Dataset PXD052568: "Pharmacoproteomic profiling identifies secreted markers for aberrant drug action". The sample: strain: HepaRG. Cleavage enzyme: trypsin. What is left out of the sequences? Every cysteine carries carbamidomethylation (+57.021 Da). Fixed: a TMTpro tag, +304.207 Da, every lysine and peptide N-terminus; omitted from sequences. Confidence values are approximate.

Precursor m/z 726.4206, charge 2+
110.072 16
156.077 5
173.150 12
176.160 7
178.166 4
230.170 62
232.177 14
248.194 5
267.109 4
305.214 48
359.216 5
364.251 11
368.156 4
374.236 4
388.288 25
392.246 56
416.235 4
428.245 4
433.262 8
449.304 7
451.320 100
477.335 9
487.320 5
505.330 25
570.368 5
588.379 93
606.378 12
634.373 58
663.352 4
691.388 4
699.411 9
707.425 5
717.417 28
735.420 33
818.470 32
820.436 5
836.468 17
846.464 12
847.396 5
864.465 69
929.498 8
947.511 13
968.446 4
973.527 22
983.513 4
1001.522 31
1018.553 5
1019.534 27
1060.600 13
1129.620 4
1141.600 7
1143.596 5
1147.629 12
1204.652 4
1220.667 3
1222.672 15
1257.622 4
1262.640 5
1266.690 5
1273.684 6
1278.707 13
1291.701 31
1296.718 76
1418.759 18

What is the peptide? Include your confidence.
SLETEHK
Estimated confidence: 99%
Could also be: n/a

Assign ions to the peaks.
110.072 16 immonium H
156.077 5 none
173.150 12 none
176.160 7 none
178.166 4 none
230.170 62 none
232.177 14 none
248.194 5 none
267.109 4 internal-EH
305.214 48 cleaved tag
359.216 5 none
364.251 11 a1
368.156 4 internal-TEH
374.236 4 none
388.288 25 none
392.246 56 b1
416.235 4 none
428.245 4 none
433.262 8 none
449.304 7 none
451.320 100 y1
477.335 9 a2
487.320 5 b2-18
505.330 25 b2
570.368 5 y2-18
588.379 93 y2
606.378 12 a3
634.373 58 b3
663.352 4 none
691.388 4 none
699.411 9 y3-18
707.425 5 a4
717.417 28 y3
735.420 33 b4
818.470 32 y4
820.436 5 none
836.468 17 a5
846.464 12 none
847.396 5 none
864.465 69 b5
929.498 8 y5-18
947.511 13 y5
968.446 4 none
973.527 22 a6
983.513 4 b6-18
1001.522 31 b6
1018.553 5 none
1019.534 27 none
1060.600 13 y6
1129.620 4 none
1141.600 7 none
1143.596 5 none
1147.629 12 none
1204.652 4 none
1220.667 3 none
1222.672 15 none
1257.622 4 none
1262.640 5 none
1266.690 5 none
1273.684 6 none
1278.707 13 none
1291.701 31 none
1296.718 76 none
1418.759 18 none

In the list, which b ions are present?
b1, b2, b3, b4, b5 and b6.